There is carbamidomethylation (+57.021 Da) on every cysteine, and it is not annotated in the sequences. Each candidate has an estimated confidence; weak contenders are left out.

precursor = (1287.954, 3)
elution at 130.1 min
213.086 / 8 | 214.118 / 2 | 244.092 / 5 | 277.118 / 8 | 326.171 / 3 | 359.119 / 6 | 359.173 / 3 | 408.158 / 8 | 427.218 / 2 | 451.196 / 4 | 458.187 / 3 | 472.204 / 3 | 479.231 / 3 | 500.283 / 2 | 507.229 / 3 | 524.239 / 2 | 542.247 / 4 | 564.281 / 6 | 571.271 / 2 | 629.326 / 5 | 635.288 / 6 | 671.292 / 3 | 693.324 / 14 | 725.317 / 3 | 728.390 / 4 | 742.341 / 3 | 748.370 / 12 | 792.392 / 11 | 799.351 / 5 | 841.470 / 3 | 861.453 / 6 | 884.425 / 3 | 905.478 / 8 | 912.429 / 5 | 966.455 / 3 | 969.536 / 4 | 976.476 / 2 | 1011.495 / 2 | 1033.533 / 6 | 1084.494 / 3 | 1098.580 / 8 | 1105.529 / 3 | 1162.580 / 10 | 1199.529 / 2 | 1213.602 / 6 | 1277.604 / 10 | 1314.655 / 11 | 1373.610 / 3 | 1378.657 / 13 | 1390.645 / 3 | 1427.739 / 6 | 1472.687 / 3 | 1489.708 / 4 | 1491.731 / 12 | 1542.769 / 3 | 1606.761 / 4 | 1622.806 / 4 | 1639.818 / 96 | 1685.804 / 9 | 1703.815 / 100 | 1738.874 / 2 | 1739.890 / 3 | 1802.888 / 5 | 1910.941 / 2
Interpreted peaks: {"451.196": "y3 +M(ox)ER", "564.281": "y4 +L", "693.324": "y5 +E", "792.392": "y6 +V", "905.478": "y7 +L", "1033.533": "y8 +Q", "1162.580": "y9 +E", "1277.604": "y10 +D", "1378.657": "y11 +T", "1491.731": "y12 +L", "1606.761": "y13 +D", "1703.815": "y14 +P", "1802.888": "y15 +V", "277.118": "b2 +FE", "408.158": "b3 +M", "507.229": "b4 +V", "635.288": "b5 +Q", "748.370": "b6 +I", "861.453": "b7 +L", "976.476": "b8 +D", "1105.529": "b9 +E", "1390.645": "b12 +NGN", "1489.708": "b13 +V", "500.283": "y4-CH4SO", "629.326": "y5-CH4SO", "728.390": "y6-CH4SO", "969.536": "y8-CH4SO", "1098.580": "y9-CH4SO", "1213.602": "y10-CH4SO", "1314.655": "y11-CH4SO", "1427.739": "y12-CH4SO", "1542.769": "y13-CH4SO", "1639.818": "y14-CH4SO", "1373.610": "b12-NH3", "1472.687": "b13-NH3", "1685.804": "b15-NH3", "479.231": "a4", "213.086": "internal PD", "214.118": "internal NV", "244.092": "internal EN", "326.171": "internal PDL", "359.119": "internal DEN", "359.173": "internal MVQ", "427.218": "internal PDLT", "458.187": "internal VNED", "472.204": "internal LDEN", "542.247": "internal PDLTD", "671.292": "internal PDLTDE"}
Putative peptide: FEMVQILDENGNVVNEDLVPDLTDEQLVELM(ox)ER (confidence 0.99)
Monoisotopic mass: 3860.8336 Da | Precursor neutral mass: 3860.840 Da | Order taken from the database: F1-E2, N10-N12, V14-L18, M31-R33

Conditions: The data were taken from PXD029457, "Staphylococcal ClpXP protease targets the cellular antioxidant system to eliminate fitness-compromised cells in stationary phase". The biological material was derived from Staphylococcus aureus. Enzyme: trypsin. Measurements were performed with Orbitrap Fusion Lumos as the instrument.